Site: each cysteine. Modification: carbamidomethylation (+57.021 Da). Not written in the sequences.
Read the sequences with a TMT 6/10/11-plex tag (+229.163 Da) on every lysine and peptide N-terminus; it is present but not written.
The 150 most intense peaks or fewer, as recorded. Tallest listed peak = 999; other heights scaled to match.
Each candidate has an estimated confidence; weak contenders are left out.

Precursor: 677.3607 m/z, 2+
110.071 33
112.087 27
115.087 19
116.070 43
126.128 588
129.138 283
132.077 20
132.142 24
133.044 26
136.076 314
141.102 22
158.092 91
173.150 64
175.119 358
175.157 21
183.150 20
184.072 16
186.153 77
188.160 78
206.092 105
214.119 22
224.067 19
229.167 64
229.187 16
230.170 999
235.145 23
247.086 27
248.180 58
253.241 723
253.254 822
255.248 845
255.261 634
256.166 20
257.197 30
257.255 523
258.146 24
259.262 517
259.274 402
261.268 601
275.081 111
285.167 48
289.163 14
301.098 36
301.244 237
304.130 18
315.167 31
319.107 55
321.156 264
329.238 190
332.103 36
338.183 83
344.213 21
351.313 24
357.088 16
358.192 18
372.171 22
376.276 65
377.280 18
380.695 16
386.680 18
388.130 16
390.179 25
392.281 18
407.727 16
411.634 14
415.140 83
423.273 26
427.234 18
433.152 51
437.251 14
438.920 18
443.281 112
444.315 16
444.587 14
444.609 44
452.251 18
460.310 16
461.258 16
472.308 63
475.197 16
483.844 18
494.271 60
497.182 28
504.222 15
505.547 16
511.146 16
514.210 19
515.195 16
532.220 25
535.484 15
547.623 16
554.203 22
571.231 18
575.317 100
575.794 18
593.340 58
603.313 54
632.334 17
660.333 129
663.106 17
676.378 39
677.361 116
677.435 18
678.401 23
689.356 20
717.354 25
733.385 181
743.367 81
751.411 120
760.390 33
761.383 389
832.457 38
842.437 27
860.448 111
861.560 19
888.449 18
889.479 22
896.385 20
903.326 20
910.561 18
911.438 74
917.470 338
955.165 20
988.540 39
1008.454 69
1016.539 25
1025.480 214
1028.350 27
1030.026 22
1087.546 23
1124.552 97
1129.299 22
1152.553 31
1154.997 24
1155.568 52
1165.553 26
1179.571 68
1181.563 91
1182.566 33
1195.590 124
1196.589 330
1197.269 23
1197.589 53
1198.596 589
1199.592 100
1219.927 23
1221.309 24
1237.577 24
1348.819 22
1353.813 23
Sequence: VNCGTVGVYR, probability 0.99
PTMs: only the fixed ones
Theoretical neutral mass: 1352.7074 Da
Error: -0.4 ppm
Explained intensity: 40%
Bonds covered: 9 of 9
Taxon: Mytilus galloprovincialis
Measured neutral mass: 1352.707 Da
Residues whose order the peaks leave open: none
Peak annotations: y1 = 175.119, y2 = 338.183, y3 = 437.251, y4 = 494.271, y5 = 593.340, y7 = 751.411, y8 = 911.438, y9 = 1025.480, b1 = 329.238, b2 = 443.281, b3 = 603.313, b4 = 660.333, b5 = 761.383, b6 = 860.448, b7 = 917.470, b8 = 1016.539, y1-NH3 = 158.092, y2-NH3 = 321.156, y9-NH3 = 1008.454, b5-H2O = 743.367, b6-H2O = 842.437, a1 = 301.244, a3 = 575.317, a4 = 632.334, a5 = 733.385, a6 = 832.457, a7 = 889.479, a8 = 988.540, precursor++ = 677.361, int(VGV) = 256.166, int(GTV) = 258.146, int(CGT-H2O) = 301.098, int(GTVG) = 315.167, int(CGT) = 319.107, int(NCG) = 332.103, int(NCGT) = 433.152, imm. R-NH3 = 112.087, imm. C(cam) = 133.044, imm. Y = 136.076, intact tag = 230.170, tag reporter = 126.128, tag reporter = 129.138

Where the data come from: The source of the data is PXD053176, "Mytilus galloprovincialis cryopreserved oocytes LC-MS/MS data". Derived from Mytilus galloprovincialis. Sample conditions: material: oocytes; multiplexed conditions: seawater control, DMSO 1.5 M, ethylene glycol 1.5 M, each cryoprotectant with flash freezing or monitored slow freezing; fraction: 4. The sample was digested using trypsin. Instrument = LTQ Orbitrap Elite.